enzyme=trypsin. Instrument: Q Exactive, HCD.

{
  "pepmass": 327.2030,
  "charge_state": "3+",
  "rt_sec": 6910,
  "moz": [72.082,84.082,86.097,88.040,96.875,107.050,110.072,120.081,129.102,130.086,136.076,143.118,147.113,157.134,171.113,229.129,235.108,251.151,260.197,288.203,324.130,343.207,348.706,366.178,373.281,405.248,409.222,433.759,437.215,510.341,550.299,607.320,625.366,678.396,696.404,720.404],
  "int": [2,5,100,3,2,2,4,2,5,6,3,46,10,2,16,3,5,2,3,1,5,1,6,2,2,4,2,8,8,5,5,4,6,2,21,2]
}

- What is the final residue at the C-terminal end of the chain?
  The residue is lysine (K).

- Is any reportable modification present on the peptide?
  No modification to report.

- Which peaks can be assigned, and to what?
  immonium K-NH3 (84.08), immonium L/I (86.10), immonium D (88.04), immonium H (110.07), y1-H2O (129.10), y1-NH3 (130.09), a2 (143.12), y1 (147.11), b2 (171.11), int HL (251.15), y2 (260.20), int ADH (324.13), y6++ (348.71), int DHL (366.18), y3 (373.28), y7++ (405.25), y8++ (433.76), int LADH (437.22), y4 (510.34), b6 (607.32), y5 (625.37), y6-H2O (678.40), y6 (696.40), b7 (720.40)

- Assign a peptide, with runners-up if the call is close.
  LGLADHLIK
How sure: 0.99

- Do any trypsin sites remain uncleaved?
  None.

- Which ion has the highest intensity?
  m/z 86.097: immonium L/I, the immonium ion of leucine or isoleucine.